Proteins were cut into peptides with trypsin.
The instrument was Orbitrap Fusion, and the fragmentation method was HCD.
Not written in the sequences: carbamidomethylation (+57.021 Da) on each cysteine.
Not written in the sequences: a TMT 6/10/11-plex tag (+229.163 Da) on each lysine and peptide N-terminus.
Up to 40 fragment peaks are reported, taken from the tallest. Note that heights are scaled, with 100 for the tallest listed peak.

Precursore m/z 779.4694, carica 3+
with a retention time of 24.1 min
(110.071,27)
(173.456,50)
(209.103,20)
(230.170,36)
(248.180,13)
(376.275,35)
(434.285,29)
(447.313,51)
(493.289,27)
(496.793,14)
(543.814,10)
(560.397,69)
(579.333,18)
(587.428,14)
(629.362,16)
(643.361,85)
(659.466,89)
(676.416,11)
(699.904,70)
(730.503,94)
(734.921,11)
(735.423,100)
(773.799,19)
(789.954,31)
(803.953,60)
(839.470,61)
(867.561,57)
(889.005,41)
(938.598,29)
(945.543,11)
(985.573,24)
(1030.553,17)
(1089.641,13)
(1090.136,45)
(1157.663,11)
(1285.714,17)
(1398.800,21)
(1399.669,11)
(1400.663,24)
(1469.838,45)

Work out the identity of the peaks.
376.275 (y1), 447.313 (y2), 560.397 (y3), 659.466 (y4), 730.503 (y5), 867.561 (y6), 434.285 (y6++), 938.598 (y7), 676.416 (y11++), 587.428 (b1), 985.573 (b5), 493.289 (b5++), 543.814 (b6++), 1157.663 (b7), 579.333 (b7++), 1285.714 (b8), 643.361 (b8++), 1398.800 (b9), 699.904 (b9++), 1469.838 (b10), 735.423 (b10++), 803.953 (b11++), 839.470 (b12++), 889.005 (b13++), 945.543 (b14++), 773.799 (p-NH3+++), 209.103 (internal-AH), 110.071 (Imm-H), 230.170 (intact tag)

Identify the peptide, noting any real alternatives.
KGPEDTAQLAHAVLAK (99%)

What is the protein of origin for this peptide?
Syntaxin-binding protein 2 (STXBP2, Q15833), residues 193 to 208.

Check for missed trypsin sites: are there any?
Uncut after K1; total 1.

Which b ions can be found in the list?
b1, b5, b6, b7, b8, b9, b10, b11, b12, b13 and b14.

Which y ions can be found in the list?
y1, y2, y3, y4, y5, y6, y7 and y11.